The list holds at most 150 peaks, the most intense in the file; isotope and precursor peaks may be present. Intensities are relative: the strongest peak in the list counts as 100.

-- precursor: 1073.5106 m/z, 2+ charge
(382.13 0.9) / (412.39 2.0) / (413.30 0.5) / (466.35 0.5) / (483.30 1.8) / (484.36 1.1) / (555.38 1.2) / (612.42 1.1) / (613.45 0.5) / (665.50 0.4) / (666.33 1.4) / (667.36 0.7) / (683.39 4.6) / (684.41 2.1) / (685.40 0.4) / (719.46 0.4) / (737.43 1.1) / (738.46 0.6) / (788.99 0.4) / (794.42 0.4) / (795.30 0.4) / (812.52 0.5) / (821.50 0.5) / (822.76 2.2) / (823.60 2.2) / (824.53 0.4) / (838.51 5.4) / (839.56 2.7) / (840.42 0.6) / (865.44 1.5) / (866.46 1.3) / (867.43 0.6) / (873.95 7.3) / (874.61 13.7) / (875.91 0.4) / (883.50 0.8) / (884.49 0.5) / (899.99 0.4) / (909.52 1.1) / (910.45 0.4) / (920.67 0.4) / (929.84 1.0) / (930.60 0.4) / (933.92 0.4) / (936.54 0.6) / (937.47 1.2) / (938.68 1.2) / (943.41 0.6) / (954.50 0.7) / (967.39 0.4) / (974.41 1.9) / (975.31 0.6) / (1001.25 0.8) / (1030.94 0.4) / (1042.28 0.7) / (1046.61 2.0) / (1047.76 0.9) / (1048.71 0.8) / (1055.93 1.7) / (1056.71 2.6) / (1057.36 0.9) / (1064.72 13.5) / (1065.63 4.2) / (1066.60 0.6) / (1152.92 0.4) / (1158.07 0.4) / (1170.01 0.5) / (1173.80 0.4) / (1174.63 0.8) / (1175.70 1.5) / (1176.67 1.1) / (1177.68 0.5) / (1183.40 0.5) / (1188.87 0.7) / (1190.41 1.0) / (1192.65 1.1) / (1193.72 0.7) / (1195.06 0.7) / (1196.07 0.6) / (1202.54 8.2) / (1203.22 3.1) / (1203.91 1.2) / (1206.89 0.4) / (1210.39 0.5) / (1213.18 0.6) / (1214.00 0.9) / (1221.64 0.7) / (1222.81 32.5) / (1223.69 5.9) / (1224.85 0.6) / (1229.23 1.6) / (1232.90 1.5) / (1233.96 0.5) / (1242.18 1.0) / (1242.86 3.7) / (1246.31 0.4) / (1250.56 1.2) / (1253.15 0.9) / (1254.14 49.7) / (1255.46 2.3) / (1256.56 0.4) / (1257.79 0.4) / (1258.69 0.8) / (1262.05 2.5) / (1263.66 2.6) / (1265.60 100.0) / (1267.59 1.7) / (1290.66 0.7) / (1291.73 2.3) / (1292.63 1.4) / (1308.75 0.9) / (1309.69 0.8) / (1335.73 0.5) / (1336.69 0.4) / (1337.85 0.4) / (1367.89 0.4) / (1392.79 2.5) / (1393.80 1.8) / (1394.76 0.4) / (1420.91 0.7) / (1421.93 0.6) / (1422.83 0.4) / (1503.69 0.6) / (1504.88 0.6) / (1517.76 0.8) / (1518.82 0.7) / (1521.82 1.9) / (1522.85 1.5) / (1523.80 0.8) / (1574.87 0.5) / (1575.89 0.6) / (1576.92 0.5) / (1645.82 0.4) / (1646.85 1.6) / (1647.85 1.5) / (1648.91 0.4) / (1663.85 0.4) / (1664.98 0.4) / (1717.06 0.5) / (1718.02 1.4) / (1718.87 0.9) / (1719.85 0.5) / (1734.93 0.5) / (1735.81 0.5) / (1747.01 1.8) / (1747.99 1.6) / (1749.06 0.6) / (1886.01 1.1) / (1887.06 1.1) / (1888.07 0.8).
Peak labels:
y4+	412.39
y8+	838.51
y12+	1263.66
y13+ +E	1392.79
y16++ +PKE	873.95
b12-NH3+	1291.73
b15-H2O++	823.60
y4+ M+1	413.30
y8+ M+1	839.56
b12-NH3+ M+1	1292.63
y13+ M+1	1393.80
Possible sequences:
#1 QAAEPKEEAQPEPEEAPAPK, 0.99
Monoisotopic mass: 2145.0226 Da; Precursor error: -7.4 ppm; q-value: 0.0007; Source protein: Uncharacterized protein (CHLRE_02g081250v5, A0A2K3E0L8); Taxon: Chlamydomonas reinhardtii; Measured neutral mass: 2145.007 Da

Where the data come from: Biological source: Chlamydomonas reinhardtii. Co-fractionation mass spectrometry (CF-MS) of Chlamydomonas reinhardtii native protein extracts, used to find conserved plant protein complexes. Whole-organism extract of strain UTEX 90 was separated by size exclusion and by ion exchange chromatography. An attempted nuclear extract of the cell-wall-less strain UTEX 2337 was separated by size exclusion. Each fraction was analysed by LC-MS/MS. Recorded for this sample: run type: fraction series; strain: UTEX 2337 (cell wall-less); material: whole cells; extract: nuclear extract (CelLytic PN kit); method: size exclusion fractionation (BioSep-SEC-s4000), Orbitrap Fusion; fraction: 34. Proteins were cut into peptides with trypsin. Expect fragment mass errors of up to 0.5 m/z.